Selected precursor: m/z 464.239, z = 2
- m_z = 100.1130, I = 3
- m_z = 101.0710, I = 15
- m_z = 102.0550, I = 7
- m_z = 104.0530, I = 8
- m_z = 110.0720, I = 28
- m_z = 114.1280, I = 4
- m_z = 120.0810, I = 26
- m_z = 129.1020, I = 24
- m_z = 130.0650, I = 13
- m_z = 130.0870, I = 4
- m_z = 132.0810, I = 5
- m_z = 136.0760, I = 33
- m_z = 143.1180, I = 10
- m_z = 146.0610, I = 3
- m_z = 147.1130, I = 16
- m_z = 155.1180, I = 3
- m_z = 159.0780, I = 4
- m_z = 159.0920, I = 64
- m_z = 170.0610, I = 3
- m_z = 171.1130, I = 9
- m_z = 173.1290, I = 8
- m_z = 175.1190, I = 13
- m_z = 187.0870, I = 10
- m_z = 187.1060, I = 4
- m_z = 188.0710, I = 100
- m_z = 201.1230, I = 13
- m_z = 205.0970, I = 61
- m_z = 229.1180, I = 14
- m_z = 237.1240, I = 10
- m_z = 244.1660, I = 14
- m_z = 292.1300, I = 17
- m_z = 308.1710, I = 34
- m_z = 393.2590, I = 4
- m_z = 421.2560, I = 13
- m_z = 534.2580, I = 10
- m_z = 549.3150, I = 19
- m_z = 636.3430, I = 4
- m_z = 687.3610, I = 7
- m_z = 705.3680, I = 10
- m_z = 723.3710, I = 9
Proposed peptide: LGHLQSSW (99%)
Modifications: none
Chemical formula: C42H62N12O12
Monoisotopic mass: 926.4610 Da
Explained intensity: 47%
Backbone bonds with an ion: 6 of 7
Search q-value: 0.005
Protein: Spectrin beta chain, erythrocytic (Sptb, P15508)
Protein positions: 1551-1558
Measured neutral mass: 926.463 Da
Order not shown by the fragments: L1-G2
Peak identities:
ion	m/z
imm(Q)	101.0710
imm(H)	110.0720
a2	143.1180
imm(W)	159.0920
b2	171.1130
y1-18	187.0870
y1	205.0970
y2	292.1300
b3	308.1710
a4	393.2590
b4	421.2560
b5	549.3150
b6	636.3430
b7-18	705.3680
b7	723.3710

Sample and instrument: The sample material stems from Mus musculus. Recorded for this sample: material: brain. Proteolysis was carried out with trypsin. Which instrument? Q Exactive.